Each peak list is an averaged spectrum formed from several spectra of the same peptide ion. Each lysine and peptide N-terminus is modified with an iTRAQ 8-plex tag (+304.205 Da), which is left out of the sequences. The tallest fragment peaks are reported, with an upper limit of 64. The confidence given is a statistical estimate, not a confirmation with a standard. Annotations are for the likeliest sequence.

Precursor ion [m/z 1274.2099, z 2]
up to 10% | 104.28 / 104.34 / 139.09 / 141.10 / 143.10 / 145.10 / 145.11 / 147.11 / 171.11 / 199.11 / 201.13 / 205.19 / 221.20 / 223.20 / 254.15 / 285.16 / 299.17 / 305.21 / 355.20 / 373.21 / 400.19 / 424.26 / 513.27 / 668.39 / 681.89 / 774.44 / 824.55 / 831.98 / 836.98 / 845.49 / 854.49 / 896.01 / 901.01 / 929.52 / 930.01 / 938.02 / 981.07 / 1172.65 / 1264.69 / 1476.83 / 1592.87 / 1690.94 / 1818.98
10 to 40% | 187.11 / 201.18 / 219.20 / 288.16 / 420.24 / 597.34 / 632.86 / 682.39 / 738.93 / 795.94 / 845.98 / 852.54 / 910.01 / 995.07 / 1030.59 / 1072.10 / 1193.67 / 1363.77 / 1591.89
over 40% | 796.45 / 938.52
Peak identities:
187.11	y2
288.16	y3
420.24	b1
852.54	b2
1193.67	b5
1264.69	b6
1363.77	b7
1476.83	b8
1591.89	b9
796.45	b9++
1690.94	b10
845.98	b10++
1818.98	b11
910.01	b11++
938.52	b12++
995.07	b13++
1030.59	b14++
836.98	b10-H2O++
901.01	b11-H2O++
929.52	b12-H2O++
930.01	b12-NH3++
1072.10	b15-H2O++
1172.65	b17-NH3++
824.55	a2
171.11	internal AV
199.11	internal TP
201.13	internal TV
285.16	internal VQG
299.17	internal QGI
373.21	internal ATVT
400.19	internal DVQG
774.44	internal KPED
305.21	whole tag
1592.87	b9 iso1
Possible sequences:
1) DKPEDAVLDVQGIATVTPA, 99%
Molecular formula: C98[13C]14H187N27[15N]2O37 | Share of listed intensity explained: 70% | Cleavages seen: 14 of 18 | Order not shown by the fragments: P3-D5, T15-V16, P18-A19

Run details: Sample: Escherichia coli. The technique used to fragment the peptides was HCD.